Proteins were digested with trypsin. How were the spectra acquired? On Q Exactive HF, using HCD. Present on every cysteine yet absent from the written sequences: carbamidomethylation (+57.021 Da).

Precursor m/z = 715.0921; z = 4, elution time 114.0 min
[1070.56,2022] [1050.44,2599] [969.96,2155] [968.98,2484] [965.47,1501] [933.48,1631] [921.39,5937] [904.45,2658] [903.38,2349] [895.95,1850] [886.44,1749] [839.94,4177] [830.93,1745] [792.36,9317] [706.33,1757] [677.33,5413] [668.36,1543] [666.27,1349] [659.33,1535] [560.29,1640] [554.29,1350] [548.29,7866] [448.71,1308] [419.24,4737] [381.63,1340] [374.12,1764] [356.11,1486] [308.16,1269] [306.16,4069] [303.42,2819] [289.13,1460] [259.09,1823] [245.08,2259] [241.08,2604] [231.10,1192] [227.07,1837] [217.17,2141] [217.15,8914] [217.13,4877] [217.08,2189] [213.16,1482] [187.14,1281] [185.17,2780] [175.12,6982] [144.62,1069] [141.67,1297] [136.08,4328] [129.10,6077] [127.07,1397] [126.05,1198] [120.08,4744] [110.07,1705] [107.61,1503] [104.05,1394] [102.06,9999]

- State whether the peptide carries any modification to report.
  The answer is no.

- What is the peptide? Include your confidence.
  ETIKENIKEHLLDDEEEDEEIMR (0.99)

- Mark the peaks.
  y1 +R: 175.12
y2 +M: 306.16
y3 +I: 419.24
y4 +E: 548.29
y5 +E: 677.33
y6 +D: 792.36
y7 +E: 921.39
y8 +E: 1050.44
b2 +ET: 231.10
b11++: 668.36
b14++ +LDD: 839.94
b14+++: 560.29
b15++ +E: 904.45
b16++ +E: 968.98
y2-NH3: 289.13
y5-H2O: 659.33
y7-H2O: 903.38
b14-H2O++: 830.93
b15-NH3++: 895.95
a1: 102.06
int DE-CO: 217.08
int DE-H2O: 227.07
int EE-H2O: 241.08
int DE: 245.08
int EE: 259.09
int DEE-H2O: 356.11
int DEE: 374.12
imm. M: 104.05
imm. H: 110.07